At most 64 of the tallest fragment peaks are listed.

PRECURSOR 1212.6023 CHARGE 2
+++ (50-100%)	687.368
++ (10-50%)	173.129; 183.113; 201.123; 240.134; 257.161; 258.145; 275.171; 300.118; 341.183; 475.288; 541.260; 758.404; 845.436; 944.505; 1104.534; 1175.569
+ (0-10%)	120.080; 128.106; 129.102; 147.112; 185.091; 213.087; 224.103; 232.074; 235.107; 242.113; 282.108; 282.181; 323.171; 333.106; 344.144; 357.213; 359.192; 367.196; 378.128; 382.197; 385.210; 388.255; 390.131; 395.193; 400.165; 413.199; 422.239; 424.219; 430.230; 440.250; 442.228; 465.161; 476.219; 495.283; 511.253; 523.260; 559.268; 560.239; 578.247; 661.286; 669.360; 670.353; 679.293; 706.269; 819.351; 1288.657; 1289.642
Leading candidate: VTVGTTSFDDLIAC[+57.0215]VSAPDSLQK (99%)
PTMs: carbamidomethylation on C14; Cleavages seen: 13 of 22; Neutral mass: 2423.190 Da
Explained peaks:
147.112: y1+
275.171: y2+
388.255: y3+
475.288: y4+
687.368: y6+
758.404: y7+
845.436: y8+
944.505: y9+
1104.534: y10+
1175.569: y11+
1288.657: y12+
201.123: b2+
357.213: b4+
129.102: y1-H2O+
257.161: y2-H2O+
258.145: y2-NH3+
669.360: y6-H2O+
183.113: b2-H2O+
282.181: b3-H2O+
440.250: b5-H2O+
173.129: a2+
185.091: PD-CO internal
213.087: PD internal
232.074: AC[+57.0215] internal
235.107: SF internal
282.108: PDS-H2O internal
300.118: PDS internal
344.144: DDL internal
359.192: TVGT internal
378.128: FDD internal
465.161: SFDD internal
541.260: PDSLQ internal
120.080: imm F

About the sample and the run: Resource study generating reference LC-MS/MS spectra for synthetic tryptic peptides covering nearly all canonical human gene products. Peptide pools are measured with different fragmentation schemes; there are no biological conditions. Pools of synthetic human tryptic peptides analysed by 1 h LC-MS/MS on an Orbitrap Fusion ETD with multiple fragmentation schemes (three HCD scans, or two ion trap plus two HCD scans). Sample conditions: run type: standard. Ion dissociation was performed by HCD. Origin: chemical peptide synthesis.